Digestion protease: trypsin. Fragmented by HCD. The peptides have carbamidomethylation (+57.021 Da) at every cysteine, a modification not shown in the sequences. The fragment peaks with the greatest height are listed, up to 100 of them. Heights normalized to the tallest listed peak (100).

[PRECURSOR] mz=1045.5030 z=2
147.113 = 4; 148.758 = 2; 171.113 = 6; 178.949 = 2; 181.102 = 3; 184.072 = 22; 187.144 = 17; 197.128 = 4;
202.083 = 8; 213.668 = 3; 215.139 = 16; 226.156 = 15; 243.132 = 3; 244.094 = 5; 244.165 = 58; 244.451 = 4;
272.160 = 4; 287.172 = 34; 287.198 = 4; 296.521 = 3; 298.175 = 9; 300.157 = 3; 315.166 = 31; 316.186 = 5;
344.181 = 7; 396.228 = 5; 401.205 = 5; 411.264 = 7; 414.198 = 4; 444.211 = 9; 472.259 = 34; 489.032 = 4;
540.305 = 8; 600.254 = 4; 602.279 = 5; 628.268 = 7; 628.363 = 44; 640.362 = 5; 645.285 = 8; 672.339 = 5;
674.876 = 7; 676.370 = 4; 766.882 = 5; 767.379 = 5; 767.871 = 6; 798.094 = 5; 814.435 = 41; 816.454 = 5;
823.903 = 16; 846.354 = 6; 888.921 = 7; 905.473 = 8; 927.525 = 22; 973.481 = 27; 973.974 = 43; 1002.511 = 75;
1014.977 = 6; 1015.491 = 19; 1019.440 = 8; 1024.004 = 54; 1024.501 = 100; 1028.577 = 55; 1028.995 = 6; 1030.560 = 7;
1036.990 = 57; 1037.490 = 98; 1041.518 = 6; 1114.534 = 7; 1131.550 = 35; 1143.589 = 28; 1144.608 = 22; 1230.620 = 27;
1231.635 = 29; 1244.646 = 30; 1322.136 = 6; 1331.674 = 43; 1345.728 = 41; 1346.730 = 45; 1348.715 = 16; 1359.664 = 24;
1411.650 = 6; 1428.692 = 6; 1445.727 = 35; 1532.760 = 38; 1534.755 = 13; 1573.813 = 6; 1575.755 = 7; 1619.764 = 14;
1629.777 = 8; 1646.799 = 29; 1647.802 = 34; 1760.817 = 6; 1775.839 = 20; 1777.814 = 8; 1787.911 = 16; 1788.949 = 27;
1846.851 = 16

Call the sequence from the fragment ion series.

The precursor appears at m/z 1045.5030 with charge 2+; its neutral mass is 2088.991 Da.

y ladder, starting at 19.018 for water plus a proton, read from the C-terminus:
y1 147.113: +128.095 = K
y2 244.165: +97.052 = P
y4 472.259: +228.094 = a gap, perhaps D + L/I, or E + V, or M + P, or N + N
y5 628.363: +156.104 = R
y6 814.435: +186.072 = W
y7 927.525: +113.090 = L/I
y8 1028.577: +101.052 = T
y9 1143.589: +115.012 = D
y10 1244.646: +101.057 = T
y11 1331.674: +87.028 = S
y12 1445.727: +114.053 = N
y13 1532.760: +87.033 = S
y14 1646.799: +114.039 = N
y15 1775.839: +129.040 = E
Gap from the last y ion to MH+: 314.16 = a gap, perhaps K + W

b ladder, read from the N-terminal end, beginning with a proton (1.007):
b2 202.083: +201.076 = a gap, perhaps N + S
b3 315.166: +113.083 = L/I
b4 444.211: +129.045 = E
b6 645.285: +201.074 = a gap, perhaps N + S
b8 846.354: +201.069 = a gap, perhaps N + S
b? 1846.851: +1000.497 = an unread stretch
The whole peptide (MH+ - H2O) lies 225.14 above the last b ion, matching a gap, perhaps K + P

These singly charged ions give only part of the sequence: [201.076]LENSNSTDTLWR[228.094]PK. L is written for L/I.

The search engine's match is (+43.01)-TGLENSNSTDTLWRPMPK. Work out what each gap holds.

The gap of 201.076 is (+43.01)-TG, calculated 201.075.
The gap of 228.094 is PM, calculated 228.093.
The peptide's calculated mass is 2088.990 Da.

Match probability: 99%
Peak labels: {"147.113": "y1", "171.113": "internal-GL", "184.072": "b2-H2O", "187.144": "internal-TL-CO", "197.128": "internal-TL-H2O", "202.083": "b2", "215.139": "internal-TL", "226.156": "y2-H2O", "243.132": "internal-LE", "244.094": "internal-EN", "244.165": "y2", "287.172": "a3", "300.157": "internal-GLE", "315.166": "b3", "414.198": "internal-GLEN", "444.211": "b4", "472.259": "y4", "628.268": "b6-NH3", "628.363": "y5", "645.285": "b6", "766.882": "y13²⁺", "767.379": "y13²⁺+i", "814.435": "y6", "823.903": "y14²⁺", "846.354": "b8", "927.525": "y7", "973.481": "y17²⁺", "1028.577": "y8", "1036.990": "precursor-NH3²⁺", "1037.490": "precursor-NH3²⁺+i", "1143.589": "y9", "1244.646": "y10", "1331.674": "y11", "1428.692": "y12-NH3", "1445.727": "y12", "1532.760": "y13", "1629.777": "y14-NH3", "1646.799": "y14", "1647.802": "y14+i", "1775.839": "y15", "1846.851": "b16"}